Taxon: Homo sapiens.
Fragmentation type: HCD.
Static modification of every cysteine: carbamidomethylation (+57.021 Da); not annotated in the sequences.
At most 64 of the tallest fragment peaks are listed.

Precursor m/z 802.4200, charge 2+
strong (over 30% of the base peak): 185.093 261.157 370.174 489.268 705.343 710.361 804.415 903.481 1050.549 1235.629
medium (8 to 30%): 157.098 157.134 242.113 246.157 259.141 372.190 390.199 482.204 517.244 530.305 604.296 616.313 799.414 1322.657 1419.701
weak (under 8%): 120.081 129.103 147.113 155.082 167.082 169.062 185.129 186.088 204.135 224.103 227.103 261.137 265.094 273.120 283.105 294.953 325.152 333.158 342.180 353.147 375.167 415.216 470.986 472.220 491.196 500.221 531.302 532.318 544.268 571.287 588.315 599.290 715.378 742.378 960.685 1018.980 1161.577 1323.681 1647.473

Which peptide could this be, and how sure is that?
ALPSGQFVVTDVEGGK (prob. 99%)

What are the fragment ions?
imm(F)	120.081
y1-18	129.103
y1	147.113
int. PS-28	157.098
a2	157.134
int. PS-18	167.082
int. PS	185.093
b2	185.129
int. GQ	186.088
y2	204.135
int. PSG-18	224.103
int. PSG	242.113
y3	261.157
int. SGQ	273.120
int. GQF	333.158
int. PSGQ	370.174
y4-18	372.190
y4	390.199
int. VVTD	415.216
y5	489.268
int. PSGQF	517.244
y6	604.296
int. PSGQFV	616.313
y7	705.343
y14^2	710.361
y8	804.415
y9	903.481
y10	1050.549
y11-17	1161.577
y12	1235.629
y13	1322.657

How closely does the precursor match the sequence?
The theoretical value, m/z 802.4199, yields a relative error of +0.1 ppm.